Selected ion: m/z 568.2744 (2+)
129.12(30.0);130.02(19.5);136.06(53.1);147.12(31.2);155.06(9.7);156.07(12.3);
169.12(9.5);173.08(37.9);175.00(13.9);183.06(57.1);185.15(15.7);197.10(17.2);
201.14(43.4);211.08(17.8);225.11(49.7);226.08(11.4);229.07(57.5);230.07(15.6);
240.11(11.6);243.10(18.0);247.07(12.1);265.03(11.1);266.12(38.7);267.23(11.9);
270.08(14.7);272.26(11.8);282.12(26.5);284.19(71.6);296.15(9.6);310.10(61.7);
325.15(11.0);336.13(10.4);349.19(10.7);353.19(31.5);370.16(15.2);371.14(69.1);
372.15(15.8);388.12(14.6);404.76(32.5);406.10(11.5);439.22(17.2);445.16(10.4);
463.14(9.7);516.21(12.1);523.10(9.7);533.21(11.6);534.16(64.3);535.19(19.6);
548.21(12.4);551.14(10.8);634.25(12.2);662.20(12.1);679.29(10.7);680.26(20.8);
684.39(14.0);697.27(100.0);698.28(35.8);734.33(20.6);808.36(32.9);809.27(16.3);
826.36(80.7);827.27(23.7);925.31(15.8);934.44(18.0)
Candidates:
* (-nh3)-QVVEYYSHK (firm)
Precursor mass error: -0.3 ppm; Protein match: Copine-7 (Cpne7, H1UBN0); Location: 528-536; Protein's organism: Rattus norvegicus
Interpreted peaks:
129.12(30.0) y1-H2O;130.02(19.5) unknown;136.06(53.1) Y immonium;147.12(31.2) y1;155.06(9.7) unknown;156.07(12.3) unknown;
169.12(9.5) unknown;173.08(37.9) unknown;175.00(13.9) unknown;183.06(57.1) a2;185.15(15.7) unknown;197.10(17.2) unknown;
201.14(43.4) unknown;211.08(17.8) b2;225.11(49.7) unknown;226.08(11.4) unknown;229.07(57.5) unknown;230.07(15.6) unknown;
240.11(11.6) unknown;243.10(18.0) unknown;247.07(12.1) unknown;265.03(11.1) unknown;266.12(38.7) y2-H2O;267.23(11.9) unknown;
270.08(14.7) unknown;272.26(11.8) unknown;282.12(26.5) a3;284.19(71.6) y2;296.15(9.6) unknown;310.10(61.7) b3;
325.15(11.0) unknown;336.13(10.4) unknown;349.19(10.7) y5^2+;353.19(31.5) y3-H2O;370.16(15.2) unknown;371.14(69.1) y3;
372.15(15.8) y3 13C;388.12(14.6) unknown;404.76(32.5) unknown;406.10(11.5) unknown;439.22(17.2) b4;445.16(10.4) unknown;
463.14(9.7) y7^2+;516.21(12.1) y4-H2O;523.10(9.7) unknown;533.21(11.6) unknown;534.16(64.3) y4;535.19(19.6) y4 13C;
548.21(12.4) unknown;551.14(10.8) unknown;634.25(12.2) unknown;662.20(12.1) unknown;679.29(10.7) y5-H2O;680.26(20.8) y5-NH3;
684.39(14.0) unknown;697.27(100.0) y5;698.28(35.8) y5 13C;734.33(20.6) unknown;808.36(32.9) unknown;809.27(16.3) unknown;
826.36(80.7) y6;827.27(23.7) y6 13C;925.31(15.8) y7;934.44(18.0) unknown

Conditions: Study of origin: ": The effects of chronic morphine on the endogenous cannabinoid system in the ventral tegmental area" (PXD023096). Organism of origin: Rattus norvegicus. Recorded for this sample: strain: Sprague Dawley; material: ventral tegmental area tissue; extract: RIPA lysate, SDS-PAGE in-gel trypsin digest. Instrument of acquisition: Orbitrap Fusion Lumos. Fragments were measured at unit resolution, so match them within 0.5 m/z.